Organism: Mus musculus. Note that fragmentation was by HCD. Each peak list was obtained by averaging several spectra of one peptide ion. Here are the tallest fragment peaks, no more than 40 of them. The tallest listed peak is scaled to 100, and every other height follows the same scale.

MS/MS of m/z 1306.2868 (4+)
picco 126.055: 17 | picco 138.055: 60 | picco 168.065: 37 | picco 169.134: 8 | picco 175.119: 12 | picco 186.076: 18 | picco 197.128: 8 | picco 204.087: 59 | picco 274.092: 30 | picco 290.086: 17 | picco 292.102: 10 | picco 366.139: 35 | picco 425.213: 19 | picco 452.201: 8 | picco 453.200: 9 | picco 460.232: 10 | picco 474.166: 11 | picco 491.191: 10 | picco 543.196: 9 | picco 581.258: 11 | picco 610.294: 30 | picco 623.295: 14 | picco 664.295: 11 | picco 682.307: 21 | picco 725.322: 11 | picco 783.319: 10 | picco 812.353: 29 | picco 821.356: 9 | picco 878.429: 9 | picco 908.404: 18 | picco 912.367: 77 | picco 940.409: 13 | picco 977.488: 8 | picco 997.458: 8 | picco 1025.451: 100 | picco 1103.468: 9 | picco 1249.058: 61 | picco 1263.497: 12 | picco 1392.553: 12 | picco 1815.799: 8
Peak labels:
175.119 → y1 +R
425.213 → y3 +SY
610.294 → y5 +GQ
725.322 → y6 +D
812.353 → y7 +S
940.409 → y8 +Q
1103.468 → y9 +Y
1263.497 → y10 +C[+57.0215]
1392.553 → y11 +E
1815.799 → y15
908.404 → y15 2+
1249.058 → y21 2+
460.232 → b2 +[+144.1021]-WE
623.295 → b3 +Y
783.319 → b4 +C[+57.0215]
912.367 → b5 +E
1025.451 → b6 +I
997.458 → a6
169.134 → int. VP-CO
197.128 → int. VP
453.200 → int. PPEE
474.166 → int. PSC[+57.0215]E
543.196 → int. PDQSD
581.258 → int. PPEEQ
682.307 → int. PPEEQT
Plausible peptides:
1) [+144.1021]-WEYC[+57.0215]EIPSC[+57.0215]ESSAS[+79.9663]PDQSDSSVPPEEQTPVVQEC[+57.0215]YQSDGQSYR | 35%
2) [+144.1021]-WEYC[+57.0215]EIPSC[+57.0215]ESSASPDQS[+79.9663]DSSVPPEEQTPVVQEC[+57.0215]YQSDGQSYR | 10%
3) [+144.1021]-WEYC[+57.0215]EIPSC[+57.0215]ESSASPDQSDS[+79.9663]SVPPEEQTPVVQEC[+57.0215]YQSDGQSYR | 10%
4) [+144.1021]-WEYC[+57.0215]EIPSC[+57.0215]ESS[+79.9663]ASPDQSDSSVPPEEQTPVVQEC[+57.0215]YQSDGQSYR | 10%
5) other | 35%